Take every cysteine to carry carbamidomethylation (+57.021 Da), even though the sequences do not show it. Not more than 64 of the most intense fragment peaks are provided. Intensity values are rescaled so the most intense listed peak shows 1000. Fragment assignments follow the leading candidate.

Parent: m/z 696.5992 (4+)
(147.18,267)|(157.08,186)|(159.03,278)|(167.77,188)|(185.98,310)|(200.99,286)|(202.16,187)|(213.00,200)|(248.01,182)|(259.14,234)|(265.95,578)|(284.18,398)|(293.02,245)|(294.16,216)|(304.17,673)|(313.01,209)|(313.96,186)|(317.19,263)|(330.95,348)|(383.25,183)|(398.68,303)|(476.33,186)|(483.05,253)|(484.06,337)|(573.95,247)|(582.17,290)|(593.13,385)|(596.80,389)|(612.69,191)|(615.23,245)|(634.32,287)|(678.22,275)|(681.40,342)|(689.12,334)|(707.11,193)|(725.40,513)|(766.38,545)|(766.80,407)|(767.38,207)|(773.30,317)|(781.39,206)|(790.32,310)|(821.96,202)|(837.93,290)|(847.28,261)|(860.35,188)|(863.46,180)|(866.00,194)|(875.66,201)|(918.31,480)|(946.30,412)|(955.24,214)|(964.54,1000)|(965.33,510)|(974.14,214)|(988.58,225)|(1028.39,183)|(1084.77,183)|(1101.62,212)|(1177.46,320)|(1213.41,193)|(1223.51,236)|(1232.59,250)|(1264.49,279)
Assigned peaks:
y1 +K 147.18
y2 +H 284.18
y3 +V 383.25
y7(2+) 398.68
y9 +PA 964.54
y9(2+) 483.05
b1 +[Carbamyl]-I 157.08
b2 +F 304.17
b5 +TND 634.32
b20(3+) 725.40
Top candidate: [Carbamyl]-IFTNDADFSGITNDHKPAVSQVVHK 40%

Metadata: Cleaved with trypsin. Fragmentation technique: HCD. The fragment scans are low resolution (about ±0.5 m/z).